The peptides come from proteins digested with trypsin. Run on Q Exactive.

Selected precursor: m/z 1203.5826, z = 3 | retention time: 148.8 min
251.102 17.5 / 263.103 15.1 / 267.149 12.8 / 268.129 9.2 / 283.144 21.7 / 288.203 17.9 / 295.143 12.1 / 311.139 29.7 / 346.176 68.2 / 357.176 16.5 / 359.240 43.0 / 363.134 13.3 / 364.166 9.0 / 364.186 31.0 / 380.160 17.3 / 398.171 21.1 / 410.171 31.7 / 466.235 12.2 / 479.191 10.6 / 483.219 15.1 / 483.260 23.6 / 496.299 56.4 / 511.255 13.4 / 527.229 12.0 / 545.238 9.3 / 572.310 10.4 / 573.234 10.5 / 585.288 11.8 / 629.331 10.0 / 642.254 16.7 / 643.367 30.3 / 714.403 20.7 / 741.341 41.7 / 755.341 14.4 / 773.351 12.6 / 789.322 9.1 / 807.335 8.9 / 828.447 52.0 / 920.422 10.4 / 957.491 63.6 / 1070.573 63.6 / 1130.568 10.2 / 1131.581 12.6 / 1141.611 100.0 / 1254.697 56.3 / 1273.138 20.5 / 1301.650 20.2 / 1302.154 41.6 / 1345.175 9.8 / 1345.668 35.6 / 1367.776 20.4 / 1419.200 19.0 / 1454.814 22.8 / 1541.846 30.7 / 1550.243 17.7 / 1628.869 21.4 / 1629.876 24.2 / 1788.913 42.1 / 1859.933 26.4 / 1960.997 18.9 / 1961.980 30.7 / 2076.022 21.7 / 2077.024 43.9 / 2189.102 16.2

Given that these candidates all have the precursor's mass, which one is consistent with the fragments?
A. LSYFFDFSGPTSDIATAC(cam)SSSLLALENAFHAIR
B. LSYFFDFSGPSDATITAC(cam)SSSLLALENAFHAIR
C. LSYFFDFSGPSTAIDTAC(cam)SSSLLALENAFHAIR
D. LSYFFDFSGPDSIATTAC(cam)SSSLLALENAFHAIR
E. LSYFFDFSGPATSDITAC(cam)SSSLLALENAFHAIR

Choice C, LSYFFDFSGPSTAIDTAC(cam)SSSLLALENAFHAIR. Totals of matched b and y ions: 25 for A, 24 for B, 27 for C, 24 for D and 25 for E.

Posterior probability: 0.99
Identified fragments:
| m/z | ion |
|---|---|
| 251.102 | internal-SY |
| 263.103 | internal-FD |
| 267.149 | internal-FF-CO |
| 283.144 | internal-YF-CO |
| 288.203 | y2 |
| 295.143 | internal-FF |
| 311.139 | internal-YF |
| 346.176 | b3-H2O |
| 357.176 | internal-LEN |
| 359.240 | y3 |
| 364.186 | b3 |
| 380.160 | internal-SYF-H2O |
| 398.171 | internal-SYF |
| 410.171 | internal-FFD |
| 483.260 | a4 |
| 496.299 | y4 |
| 511.255 | b4 |
| 545.238 | internal-SYFF |
| 573.234 | internal-YFFD |
| 585.288 | internal-PSTAID |
| 643.367 | y5 |
| 714.403 | y6 |
| 755.341 | b6-H2O |
| 773.351 | b6 |
| 828.447 | y7 |
| 920.422 | b7 |
| 957.491 | y8 |
| 1070.573 | y9 |
| 1130.568 | y21++ |
| 1141.611 | y10 |
| 1254.697 | y11 |
| 1273.138 | y24++ |
| 1301.650 | y25++ |
| 1302.154 | y25++ M+1 |
| 1345.175 | y26++ |
| 1367.776 | y12 |
| 1454.814 | y13 |
| 1541.846 | y14 |
| 1628.869 | y15 |
| 1629.876 | y15 M+1 |
| 1788.913 | y16 |
| 1859.933 | y17 |
| 1960.997 | y18 |
| 2076.022 | y19 |
| 2077.024 | y19 M+1 |
| 2189.102 | y20 |